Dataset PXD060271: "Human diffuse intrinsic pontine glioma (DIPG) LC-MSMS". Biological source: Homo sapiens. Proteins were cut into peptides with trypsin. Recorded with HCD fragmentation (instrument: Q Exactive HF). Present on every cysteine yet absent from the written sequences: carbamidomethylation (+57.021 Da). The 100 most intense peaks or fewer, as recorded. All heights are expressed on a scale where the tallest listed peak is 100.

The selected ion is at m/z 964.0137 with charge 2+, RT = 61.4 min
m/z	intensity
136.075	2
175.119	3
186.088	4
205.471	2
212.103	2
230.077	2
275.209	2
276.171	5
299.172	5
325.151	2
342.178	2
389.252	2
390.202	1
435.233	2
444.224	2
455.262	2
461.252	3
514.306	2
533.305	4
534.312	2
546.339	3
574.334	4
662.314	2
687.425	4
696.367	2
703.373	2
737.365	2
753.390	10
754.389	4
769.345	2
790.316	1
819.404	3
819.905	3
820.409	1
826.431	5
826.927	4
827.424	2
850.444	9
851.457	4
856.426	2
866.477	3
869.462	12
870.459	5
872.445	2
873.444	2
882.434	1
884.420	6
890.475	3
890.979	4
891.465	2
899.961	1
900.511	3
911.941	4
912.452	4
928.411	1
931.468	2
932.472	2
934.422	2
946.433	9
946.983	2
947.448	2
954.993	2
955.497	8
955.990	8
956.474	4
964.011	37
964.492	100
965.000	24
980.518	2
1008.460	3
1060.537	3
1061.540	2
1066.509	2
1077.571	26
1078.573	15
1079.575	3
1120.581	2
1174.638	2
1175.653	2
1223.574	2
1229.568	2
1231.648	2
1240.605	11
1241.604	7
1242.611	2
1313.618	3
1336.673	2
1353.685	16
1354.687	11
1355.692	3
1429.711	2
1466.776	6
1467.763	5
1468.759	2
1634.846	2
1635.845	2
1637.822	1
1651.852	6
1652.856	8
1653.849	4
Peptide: FKGQILM(diox)PNIGYGSNKK 90%
Chemical formula: C86H139N23O25S
Error: +4.9 ppm
Backbone bonds with an ion: 13 of 16
From protein: Large ribosomal subunit protein eL32 (RPL32, P62910)
Assigned peaks: 136.075 Imm-Y; 186.088 int. GQ; 212.103 int. PN; 275.209 y(2); 276.171 b(2); 299.172 int. GQI; 389.252 y(3); 444.224 b(4)-NH3; 461.252 b(4); 533.305 y(5); 534.312 y(5) isotope; 546.339 a(5); 574.334 b(5); 687.425 b(6); 696.367 y(6); 753.390 y(7); 754.389 y(7) isotope; 826.431 y(15)++; 826.927 y(15)++ isotope; 827.424 y(15)++ 2nd isotope; 850.444 b(7); 866.477 y(8); 882.434 b(16)-NH3++; 890.475 y(16)++; 890.979 y(16)++ isotope; 955.497 prec-NH3++; 955.990 prec-NH3++ isotope; 964.011 prec++; 980.518 y(9); 1060.537 y(10)-NH3; 1061.540 y(10)-NH3 isotope; 1077.571 y(10); 1078.573 y(10) isotope; 1079.575 y(10) 2nd isotope; 1174.638 b(10); 1223.574 y(11)-NH3; 1231.648 b(11); 1240.605 y(11); 1241.604 y(11) isotope; 1242.611 y(11) 2nd isotope; 1336.673 y(12)-NH3; 1353.685 y(12); 1354.687 y(12) isotope; 1355.692 y(12) 2nd isotope; 1466.776 y(13); 1651.852 y(15); 1652.856 y(15) isotope; 1653.849 y(15) 2nd isotope